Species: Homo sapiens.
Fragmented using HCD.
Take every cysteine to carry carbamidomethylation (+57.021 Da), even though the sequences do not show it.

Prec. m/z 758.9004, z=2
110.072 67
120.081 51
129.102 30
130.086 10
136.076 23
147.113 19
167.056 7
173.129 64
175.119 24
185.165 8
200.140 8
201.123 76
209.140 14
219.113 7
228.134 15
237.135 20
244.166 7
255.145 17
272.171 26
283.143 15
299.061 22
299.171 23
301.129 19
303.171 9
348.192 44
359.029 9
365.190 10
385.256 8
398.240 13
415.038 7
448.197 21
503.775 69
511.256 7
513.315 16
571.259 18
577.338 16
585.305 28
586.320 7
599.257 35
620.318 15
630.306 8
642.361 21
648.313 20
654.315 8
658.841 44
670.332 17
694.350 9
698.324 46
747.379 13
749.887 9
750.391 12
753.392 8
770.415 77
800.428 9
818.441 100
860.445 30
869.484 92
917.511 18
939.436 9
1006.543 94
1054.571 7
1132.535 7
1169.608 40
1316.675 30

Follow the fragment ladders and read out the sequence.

Precursor m/z 758.9004, charge 2+, neutral mass 1515.786 Da.

Take water plus a proton (19.018) as the start and read the y series from the C-terminus:
y1 175.119: +156.101 = R
y2 272.171: +97.052 = P
y3 385.256: +113.085 = L/I
y4 513.315: +128.059 = Q
y5 642.361: +129.046 = E
y6 770.415: +128.054 = Q
y7 869.484: +99.069 = V
y8 1006.543: +137.059 = H
y9 1169.608: +163.065 = Y
y10 1316.675: +147.067 = F
Step from the final y ion to the whole peptide (MH+): 200.12 = a gap that may be L/I + S, or T + V (this step gives no order)

From a start of one proton (1.007), the b ions read from the N-terminal end:
b2 201.123: +200.116 = a gap that may be L/I + S, or T + V (this step gives no order)
b3 348.192: +147.069 = F
b4 511.256: +163.064 = Y
b5 648.313: +137.057 = H
b6 747.379: +99.066 = V
b ion 1132.535: +385.156 = residues not identified by this step
Subtracting water and the last b ion from MH+: 366.25 = residues not identified by this step

The steps fix [gap 200.116]FYHVQEQLPR, where a mass stands for residues that they leave open. L = Leu or Ile.

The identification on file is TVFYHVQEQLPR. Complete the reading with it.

200.116 Da is TV, whose residues add up to 200.116.
Calculated mass 1515.783 Da; observed 1515.786 Da.

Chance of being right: 99%
Fragment assignments:
175.119,y1+
272.171,y2+
385.256,y3+
513.315,y4+
642.361,y5+
770.415,y6+
869.484,y7+
1006.543,y8+
503.775,y8++
1169.608,y9+
585.305,y9++
1316.675,y10+
658.841,y10++
201.123,b2+
348.192,b3+
511.256,b4+
648.313,b5+
747.379,b6+
1132.535,b9+
255.145,y2-NH3+
753.392,y6-NH3+
630.306,b5-H2O+
365.190,b6-H2O++
173.129,a2+
620.318,a5+
749.887,parent-H2O++
750.391,parent-NH3++
200.140,internal-VQ-CO
209.140,internal-HV-CO
228.134,internal-VQ
237.135,internal-HV
301.129,internal-YH
448.197,internal-FYH
110.072,immonium H
120.081,immonium F
136.076,immonium Y